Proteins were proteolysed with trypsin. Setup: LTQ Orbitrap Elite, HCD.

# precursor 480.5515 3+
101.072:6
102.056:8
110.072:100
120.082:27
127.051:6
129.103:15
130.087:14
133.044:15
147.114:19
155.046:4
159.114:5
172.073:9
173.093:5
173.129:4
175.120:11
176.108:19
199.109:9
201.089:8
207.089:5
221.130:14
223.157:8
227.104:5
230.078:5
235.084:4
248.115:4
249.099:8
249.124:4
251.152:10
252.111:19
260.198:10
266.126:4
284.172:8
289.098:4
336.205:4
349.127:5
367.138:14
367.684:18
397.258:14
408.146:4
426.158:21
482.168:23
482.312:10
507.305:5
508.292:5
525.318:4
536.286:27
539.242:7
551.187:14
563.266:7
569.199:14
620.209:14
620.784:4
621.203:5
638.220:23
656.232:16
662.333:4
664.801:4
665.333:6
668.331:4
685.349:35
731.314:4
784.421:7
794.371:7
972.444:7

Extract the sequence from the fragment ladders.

Precursor at m/z 480.5515 and 3+, hence neutral mass 1438.633 Da.

y ladder as read from the C-terminus, with water plus a proton (19.018) as the base:
y1 147.114: +128.096 = K
y2 260.198: +113.084 = L/I
y3 397.258: +137.060 = H
y4 525.318: +128.060 = Q
y5 685.349: +160.031 = C(+57.02)
y6 784.421: +99.072 = V
Interval from the last y ion to the full peptide (MH+): 655.22 = a stretch of undetermined residues

b ions read from the N-terminal end; the starting point is a proton (1.007):
b2 252.111: +251.104 = a gap that may be H + N (this step gives no order)
b3 367.138: +115.027 = D
b4 482.168: +115.030 = D
b5 569.199: +87.031 = S
b6 656.232: +87.033 = S

Partial sequence: [251.104]DDSSVC[Carbamidomethyl]QHLK. L is written for L/I.

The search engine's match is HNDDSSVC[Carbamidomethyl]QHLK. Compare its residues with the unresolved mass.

The gap of 251.104 is HN, calculated 251.102.
Peptide mass: 1438.626 Da (calculated).

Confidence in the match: 99%
Fragment annotation:
- 147.114: y1+
- 260.198: y2+
- 397.258: y3+
- 525.318: y4+
- 685.349: y5+
- 784.421: y6+
- 252.111: b2+
- 367.138: b3+
- 482.168: b4+
- 569.199: b5+
- 656.232: b6+
- 129.103: y1-H2O+
- 130.087: y1-NH3+
- 507.305: y4-H2O+
- 508.292: y4-NH3+
- 235.084: b2-NH3+
- 349.127: b3-H2O+
- 551.187: b5-H2O+
- 638.220: b6-H2O+
- 223.157: internal HL-CO
- 230.078: internal ND
- 251.152: internal HL
- 266.126: internal QH
- 289.098: internal C[Carbamidomethyl]Q
- 426.158: internal C[Carbamidomethyl]QH
- 539.242: internal C[Carbamidomethyl]QHL
- 101.072: imm(Q)
- 110.072: imm(H)
- 133.044: imm(C(cam))